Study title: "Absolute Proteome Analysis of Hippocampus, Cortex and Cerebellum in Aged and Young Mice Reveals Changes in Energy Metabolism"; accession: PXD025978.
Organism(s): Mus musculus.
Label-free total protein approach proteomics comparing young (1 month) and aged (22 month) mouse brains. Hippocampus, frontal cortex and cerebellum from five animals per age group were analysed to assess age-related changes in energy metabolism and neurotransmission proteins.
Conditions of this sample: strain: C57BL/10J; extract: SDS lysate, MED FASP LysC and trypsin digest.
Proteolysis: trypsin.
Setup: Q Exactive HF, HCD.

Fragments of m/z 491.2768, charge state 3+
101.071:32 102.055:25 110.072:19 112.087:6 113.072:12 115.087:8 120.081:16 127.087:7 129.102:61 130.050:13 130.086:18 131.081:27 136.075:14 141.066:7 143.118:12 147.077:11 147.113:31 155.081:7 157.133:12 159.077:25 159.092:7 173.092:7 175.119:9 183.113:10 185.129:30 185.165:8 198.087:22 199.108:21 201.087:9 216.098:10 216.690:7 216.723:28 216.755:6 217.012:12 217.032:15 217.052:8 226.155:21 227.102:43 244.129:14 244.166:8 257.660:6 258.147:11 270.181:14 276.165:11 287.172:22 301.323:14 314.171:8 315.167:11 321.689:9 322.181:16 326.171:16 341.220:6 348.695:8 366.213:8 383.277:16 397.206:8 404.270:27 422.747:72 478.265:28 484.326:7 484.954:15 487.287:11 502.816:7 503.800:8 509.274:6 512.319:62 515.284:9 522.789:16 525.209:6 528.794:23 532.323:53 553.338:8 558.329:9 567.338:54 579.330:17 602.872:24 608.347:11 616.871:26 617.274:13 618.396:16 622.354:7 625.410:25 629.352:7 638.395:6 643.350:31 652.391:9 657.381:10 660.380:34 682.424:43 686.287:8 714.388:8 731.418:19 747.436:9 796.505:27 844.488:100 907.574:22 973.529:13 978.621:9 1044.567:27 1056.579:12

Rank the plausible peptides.
ASGVIAEPETTRIK (99%)

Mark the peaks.
imm. E = 102.055 | imm. R-NH3 = 112.087 | y1-H2O = 129.102 | y1-NH3 = 130.086 | a2 = 131.081 | b2-H2O = 141.066 | y1 = 147.113 | b2 = 159.077 | b3-H2O = 198.087 | b3 = 216.098 | int(SGV) = 244.129 | int(GVI) = 270.181 | a4 = 287.172 | int(IAE) = 314.171 | b4 = 315.167 | int(GVIA) = 341.220 | y7 2+ = 422.747 | y8-H2O 2+ = 478.265 | y9 2+ = 522.789 | y10 2+ = 579.330 | y5 = 618.396 | y12 2+ = 657.381 | y6 = 747.436 | y7 = 844.488 | y8 = 973.529 | y9 = 1044.567
Probable second peptide in the scan: RLLELGPKPEVAQQTRK [z=4] - b3 = 383.277 | b4 = 512.319 | y4 = 532.323 | y5 = 660.380 | b6 = 682.424 | y6 = 731.418 | b8 = 907.574 | y9 = 1056.579